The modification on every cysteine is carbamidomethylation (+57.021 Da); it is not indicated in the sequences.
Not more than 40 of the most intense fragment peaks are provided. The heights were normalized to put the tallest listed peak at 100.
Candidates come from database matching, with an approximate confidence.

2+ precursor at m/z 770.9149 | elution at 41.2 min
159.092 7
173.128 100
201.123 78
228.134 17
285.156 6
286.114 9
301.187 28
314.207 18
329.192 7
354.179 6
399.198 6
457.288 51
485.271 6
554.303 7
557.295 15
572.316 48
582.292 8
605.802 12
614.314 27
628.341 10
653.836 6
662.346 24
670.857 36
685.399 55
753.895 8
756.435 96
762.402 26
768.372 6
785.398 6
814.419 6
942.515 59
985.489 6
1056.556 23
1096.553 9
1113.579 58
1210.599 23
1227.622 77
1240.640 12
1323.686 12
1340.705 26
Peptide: SIINGNWAIDRPGK (99%)
PTMs: none
Chemical formula: C68H109N21O20
Explained intensity: 95%
Backbone bonds with an ion: 10 of 13
Precursor neutral mass: 1539.815 Da
Annotated peaks:
ion	m/z
imm. W	159.09
a2	173.13
b2	201.12
internal IN	228.13
internal ING	285.16
internal NGN	286.11
y3	301.19
b3	314.21
internal INGN	399.20
y4	457.29
b5	485.27
y5-H2O	554.30
y10++	557.30
y5	572.32
b6-NH3	582.29
y11-NH3++	605.80
y11++	614.31
y12-NH3++	662.35
y12++	670.86
y6	685.40
y7	756.44
precursor-NH3++	762.40
b7-NH3	768.37
b7	785.40
y8	942.52
y9	1056.56
y10-NH3	1096.55
y10	1113.58
y11-NH3	1210.60
y11	1227.62
b11	1240.64
y12-NH3	1323.69
y12	1340.71

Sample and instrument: Origin (species): Homo sapiens. Digested with trypsin. Ions fragmented via HCD.